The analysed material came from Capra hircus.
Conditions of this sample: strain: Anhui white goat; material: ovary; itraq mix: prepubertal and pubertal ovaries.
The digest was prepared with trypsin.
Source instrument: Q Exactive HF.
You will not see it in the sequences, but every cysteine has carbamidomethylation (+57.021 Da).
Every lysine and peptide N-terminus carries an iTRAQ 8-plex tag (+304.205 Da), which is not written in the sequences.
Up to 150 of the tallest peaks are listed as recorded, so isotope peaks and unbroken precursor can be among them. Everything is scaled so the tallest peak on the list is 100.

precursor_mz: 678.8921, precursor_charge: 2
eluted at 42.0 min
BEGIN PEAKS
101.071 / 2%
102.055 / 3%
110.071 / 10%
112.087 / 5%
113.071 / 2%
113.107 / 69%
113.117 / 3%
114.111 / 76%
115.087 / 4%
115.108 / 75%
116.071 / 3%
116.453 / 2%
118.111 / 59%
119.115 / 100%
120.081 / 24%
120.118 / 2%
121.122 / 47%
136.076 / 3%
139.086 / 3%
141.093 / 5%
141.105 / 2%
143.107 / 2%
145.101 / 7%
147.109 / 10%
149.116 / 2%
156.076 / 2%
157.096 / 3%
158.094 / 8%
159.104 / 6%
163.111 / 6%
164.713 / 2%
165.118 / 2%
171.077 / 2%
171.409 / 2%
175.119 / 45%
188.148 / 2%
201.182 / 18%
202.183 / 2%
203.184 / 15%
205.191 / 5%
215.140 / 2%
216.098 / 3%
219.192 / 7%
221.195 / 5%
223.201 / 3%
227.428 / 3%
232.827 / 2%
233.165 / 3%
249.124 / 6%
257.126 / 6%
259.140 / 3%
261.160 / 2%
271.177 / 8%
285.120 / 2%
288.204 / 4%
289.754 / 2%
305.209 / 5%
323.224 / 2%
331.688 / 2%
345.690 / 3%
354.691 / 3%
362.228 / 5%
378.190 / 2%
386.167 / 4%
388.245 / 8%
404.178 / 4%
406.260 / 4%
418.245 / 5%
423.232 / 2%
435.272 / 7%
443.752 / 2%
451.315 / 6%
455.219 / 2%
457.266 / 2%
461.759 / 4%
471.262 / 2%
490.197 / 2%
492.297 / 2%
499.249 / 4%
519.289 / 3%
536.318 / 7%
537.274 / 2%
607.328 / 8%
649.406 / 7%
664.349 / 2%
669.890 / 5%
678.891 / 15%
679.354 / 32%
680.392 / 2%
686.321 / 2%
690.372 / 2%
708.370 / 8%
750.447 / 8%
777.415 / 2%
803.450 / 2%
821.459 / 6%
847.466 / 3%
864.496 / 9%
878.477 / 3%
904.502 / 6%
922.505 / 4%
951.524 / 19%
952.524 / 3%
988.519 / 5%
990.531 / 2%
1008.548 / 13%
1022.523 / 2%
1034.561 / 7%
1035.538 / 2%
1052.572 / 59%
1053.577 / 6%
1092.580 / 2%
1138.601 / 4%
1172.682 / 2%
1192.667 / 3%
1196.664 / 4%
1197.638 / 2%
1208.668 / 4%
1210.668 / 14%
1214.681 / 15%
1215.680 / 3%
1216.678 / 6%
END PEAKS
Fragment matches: y1 (175.12), y2 (288.20), y3 (435.27), y4 (536.32), y5 (649.41), y6 (750.45), y7 (864.50), y8 (951.52), b1 (406.26), b3 (607.33), b4 (708.37), b5 (821.46), b6 (922.51), y1-NH3 (158.09), y2-NH3 (271.18), y3-NH3 (418.25), y4-NH3 (519.29), y7-NH3 (847.47), b4-H2O (690.37), b5-H2O (803.45), b6-H2O (904.50), b7-NH3 (1052.57), a4 (680.39), prec-H2O(2+) (669.89), prec(2+) (678.89), internal TL (215.14), internal NT (216.10), internal FL-CO (233.17), internal TF (249.12), internal FL (261.16), immonium R-NH3 (112.09), reporter ion (113.11), reporter ion (113.12), reporter ion (114.11), reporter ion (115.11), reporter ion (118.11), reporter ion (119.12), reporter ion (120.12), reporter ion (121.12), y8 M+1 (952.52), b7-NH3 M+1 (1053.58)
Matches: {"TSNTLTFLR": "99%"}
Modifications: only the fixed ones
Share of listed intensity explained: 65%
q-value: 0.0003
Taxon: Capra hircus
Neutral mass: 1355.770 Da